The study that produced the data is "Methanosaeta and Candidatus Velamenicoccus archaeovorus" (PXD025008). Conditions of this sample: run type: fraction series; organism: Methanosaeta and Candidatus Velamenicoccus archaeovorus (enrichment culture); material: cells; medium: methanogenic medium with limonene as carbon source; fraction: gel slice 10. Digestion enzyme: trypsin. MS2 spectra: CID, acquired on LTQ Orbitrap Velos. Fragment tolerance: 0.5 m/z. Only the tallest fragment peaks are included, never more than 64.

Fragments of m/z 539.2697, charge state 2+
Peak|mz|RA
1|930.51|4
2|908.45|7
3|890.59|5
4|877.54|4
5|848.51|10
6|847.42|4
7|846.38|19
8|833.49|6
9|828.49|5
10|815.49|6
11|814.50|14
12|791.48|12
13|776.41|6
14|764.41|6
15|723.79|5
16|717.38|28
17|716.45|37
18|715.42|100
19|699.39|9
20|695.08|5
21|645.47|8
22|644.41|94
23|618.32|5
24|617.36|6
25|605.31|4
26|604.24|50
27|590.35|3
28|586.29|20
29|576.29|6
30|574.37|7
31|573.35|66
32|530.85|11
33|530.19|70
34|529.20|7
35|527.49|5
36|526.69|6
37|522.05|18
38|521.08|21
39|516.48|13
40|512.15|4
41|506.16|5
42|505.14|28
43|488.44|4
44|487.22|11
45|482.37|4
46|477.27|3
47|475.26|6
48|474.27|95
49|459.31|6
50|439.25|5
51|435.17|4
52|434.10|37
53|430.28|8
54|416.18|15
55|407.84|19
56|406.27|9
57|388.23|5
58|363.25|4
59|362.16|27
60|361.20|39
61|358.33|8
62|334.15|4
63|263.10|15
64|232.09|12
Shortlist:
1. GGDGFAVLEGR 0.99
Theoretical neutral mass: 1076.5251 Da; Precursor error: -0.2 ppm; Share of listed intensity explained: 61%; Neutral mass: 1076.525 Da; Stretches of unproven order: G10-R11
Peak labels:
ion	m/z
y2	232.09
y3	361.20
b5-18	416.18
b5	434.10
b5 isotope	435.17
y4	474.27
y4 isotope	475.26
y9^2	482.37
b6-18	487.22
b6	505.14
b6 isotope	506.16
prec-18^2	530.19
y5	573.35
y5 isotope	574.37
a7	576.29
b7-18	586.29
b7	604.24
b7 isotope	605.31
y6	644.41
y6 isotope	645.47
b8-18	699.39
b8	717.38
y7	791.48
b9	846.38
b9 isotope	847.42
y8	848.51